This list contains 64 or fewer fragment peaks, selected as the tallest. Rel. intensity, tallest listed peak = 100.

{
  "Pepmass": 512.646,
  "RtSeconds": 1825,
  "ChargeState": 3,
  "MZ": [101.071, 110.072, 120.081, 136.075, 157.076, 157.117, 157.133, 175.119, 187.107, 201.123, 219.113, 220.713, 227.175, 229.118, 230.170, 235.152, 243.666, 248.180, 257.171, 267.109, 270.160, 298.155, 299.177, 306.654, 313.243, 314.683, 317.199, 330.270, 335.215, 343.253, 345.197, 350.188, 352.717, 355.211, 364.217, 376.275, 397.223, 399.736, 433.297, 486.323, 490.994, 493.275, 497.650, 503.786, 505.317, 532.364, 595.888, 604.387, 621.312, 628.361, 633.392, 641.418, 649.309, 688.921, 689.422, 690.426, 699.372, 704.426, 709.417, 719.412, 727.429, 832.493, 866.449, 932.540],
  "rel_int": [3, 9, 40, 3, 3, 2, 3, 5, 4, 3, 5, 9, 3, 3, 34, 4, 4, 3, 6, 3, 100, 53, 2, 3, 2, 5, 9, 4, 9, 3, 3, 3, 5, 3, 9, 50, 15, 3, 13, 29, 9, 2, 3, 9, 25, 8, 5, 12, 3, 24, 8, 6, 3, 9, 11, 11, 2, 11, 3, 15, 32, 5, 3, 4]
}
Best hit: K(tmt)QFALDVEK(tmt)
Probability correct: 95%
Modified residues: a TMT 6/10/11-plex tag on K1 and a TMT 6/10/11-plex tag on K9
Formula: C65[13C]8H120N14[15N]2O19
Monoisotopic mass: 1534.9125 Da
Intensity explained: 38%
Source protein: Nucleoside diphosphate kinase (ndk, A0A6P1ZEC6)
Protein positions: 104-112
Protein's organism: Oceanidesulfovibrio marinus
Measured neutral mass: 1534.916 Da
Order taken from the database: K1-Q2
What each peak is: 376.275 is y1 | 120.081 is F immonium | 230.170 is intact tag | 486.323 is b2 | 505.317 is y2 | 719.412 is y4 | 604.387 is y3 | 704.426 is b4 | 317.199 is b3^2 | 633.392 is b3 | 832.493 is y5 | 352.717 is b4^2 | 243.666 is b2^2 | 235.152 is b2-NH3^2 | 330.270 is a1 | 932.540 is b6 | 101.071 is Q immonium

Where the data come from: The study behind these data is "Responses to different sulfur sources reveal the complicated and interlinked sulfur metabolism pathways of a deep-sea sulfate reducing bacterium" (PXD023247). The sample was prepared from Oceanidesulfovibrio marinus. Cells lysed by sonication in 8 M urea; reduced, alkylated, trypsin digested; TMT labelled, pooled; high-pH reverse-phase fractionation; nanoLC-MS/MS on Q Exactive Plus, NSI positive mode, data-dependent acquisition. Conditions of this sample: run type: fraction series; strain: CS1; material: cells. The digestion used trypsin. Instrument used: Q Exactive Plus. Fragmentation used: HCD.